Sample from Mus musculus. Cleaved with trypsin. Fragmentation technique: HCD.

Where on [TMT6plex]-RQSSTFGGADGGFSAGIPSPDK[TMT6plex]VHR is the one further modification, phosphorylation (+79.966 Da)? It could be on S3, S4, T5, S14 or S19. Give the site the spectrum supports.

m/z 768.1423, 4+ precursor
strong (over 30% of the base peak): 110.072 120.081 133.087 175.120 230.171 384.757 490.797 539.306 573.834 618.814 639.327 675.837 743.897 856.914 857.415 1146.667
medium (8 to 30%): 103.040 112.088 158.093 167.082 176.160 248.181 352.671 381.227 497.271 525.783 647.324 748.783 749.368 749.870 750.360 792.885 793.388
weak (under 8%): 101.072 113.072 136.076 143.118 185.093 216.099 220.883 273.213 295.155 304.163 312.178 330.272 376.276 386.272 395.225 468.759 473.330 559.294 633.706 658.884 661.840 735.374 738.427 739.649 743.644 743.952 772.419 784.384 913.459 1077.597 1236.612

Modification site S19, peptide [TMT6plex]-RQSSTFGGADGGFSAGIPS[Phospho]PDK[TMT6plex]VHR. Ion evidence (b14++ at 792.885, b16++ at 856.914 and b17++ at 913.459) fits S19, not S14. The signal assigned to b10++ at 618.814, b12++ at 675.837 and b16++ at 856.914 is compatible with S19 and not with T5. Placement on S19 fits b10++ at 618.814, b12++ at 675.837 and b16++ at 856.914; placement on S4 does not.

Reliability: 0.99
Fragment annotation: 120.081 immonium F, 175.120 y1, 230.171 intact tag, 618.814 b10++, 573.834 y8-H3PO4++, 110.072 immonium H, 490.797 y6++, 675.837 b12++, 857.415 b16++ iso1, 1146.667 y8-H3PO4, 384.757 y4++, 856.914 b16++, 525.783 b8++, 793.388 b14++ iso1, 647.324 b11++, 792.885 b14++, 112.088 immonium R-NH3, 497.271 b7++, 749.368 b13++, 158.093 y1-NH3, 1236.612 b10, 658.884 y10-H3PO4++, 101.072 immonium Q, 216.099 int(QS), 312.178 y2, 743.644 parent-H3PO4++++, 468.759 b6++, 295.155 y2-NH3, 913.459 b17++, 386.272 b1, 395.225 b5++, 772.419 b5-NH3